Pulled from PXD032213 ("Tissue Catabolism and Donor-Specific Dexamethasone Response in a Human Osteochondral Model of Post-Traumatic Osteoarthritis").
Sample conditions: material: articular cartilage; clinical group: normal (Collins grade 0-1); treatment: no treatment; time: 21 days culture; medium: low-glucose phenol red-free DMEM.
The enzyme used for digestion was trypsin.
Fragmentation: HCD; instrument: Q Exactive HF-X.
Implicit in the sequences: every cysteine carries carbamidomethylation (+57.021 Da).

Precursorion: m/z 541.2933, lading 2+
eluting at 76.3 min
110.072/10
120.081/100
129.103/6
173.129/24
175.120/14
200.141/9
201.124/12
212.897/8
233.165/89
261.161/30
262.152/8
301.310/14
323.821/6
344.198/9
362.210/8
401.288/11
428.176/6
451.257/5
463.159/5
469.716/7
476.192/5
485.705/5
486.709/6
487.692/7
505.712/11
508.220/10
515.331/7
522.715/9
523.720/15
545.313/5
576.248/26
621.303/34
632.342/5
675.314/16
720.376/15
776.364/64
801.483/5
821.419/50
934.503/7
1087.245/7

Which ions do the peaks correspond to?
175.120 -> y1 +R, 401.288 -> y3 +LL, 720.376 -> y6 +DGM(ox), 821.419 -> y7 +T, 934.503 -> y8 +L, 261.161 -> b2 +FL, 362.210 -> b3 +T, 344.198 -> b3-H2O, 776.364 -> b7-H2O, 233.165 -> a2, 120.081 -> imm F

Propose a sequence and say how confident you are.
FLTDGM(ox)LLR (almost certain, 98%)

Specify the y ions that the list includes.
y1, y3, y6, y7 and y8.